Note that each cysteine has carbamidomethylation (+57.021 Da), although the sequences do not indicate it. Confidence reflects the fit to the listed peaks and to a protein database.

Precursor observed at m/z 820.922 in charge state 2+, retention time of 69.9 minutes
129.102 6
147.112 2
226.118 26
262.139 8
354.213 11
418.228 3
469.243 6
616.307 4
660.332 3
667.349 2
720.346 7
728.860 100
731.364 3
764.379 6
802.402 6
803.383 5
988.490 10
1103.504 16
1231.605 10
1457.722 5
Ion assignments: 728.860 [y13++]; 226.118 [internal PQ]; 1103.504 [y10]; 354.213 [internal PQK]; 1231.605 [y11]; 988.490 [y9]; 262.139 [y2]; 720.346 [y13-NH3++]; 764.379 [y14++]; 802.402 [y8]; 129.102 [y1-H2O]; 469.243 [internal PQKD]; 616.307 [y11++]; 731.364 [y7]; 418.228 [y4]; 660.332 [y6]; 147.112 [y1]
Sequence: LAPQKDWAANQGVDK (near certain)
Mods: none; Formula: C72H113N21O23; Backbone bonds with an ion: 11 of 14; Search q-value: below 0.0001; Precursor neutral mass: 1639.829 Da; Order taken from the database: P3-Q4, N10-Q11, G12-V13

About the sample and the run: Species of origin: Pseudomonas putida KT2440. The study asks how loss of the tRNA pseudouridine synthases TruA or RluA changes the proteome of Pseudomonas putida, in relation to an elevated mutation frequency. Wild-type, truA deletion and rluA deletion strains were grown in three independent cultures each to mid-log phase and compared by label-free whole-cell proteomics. Recorded for this sample: strain: PaW85 (KT2440 isogenic); material: whole cells; genotype: wild type; medium: M9 glucose + casamino acids; time: mid-log phase. Cleavage enzyme: trypsin. Measured on LTQ Orbitrap XL.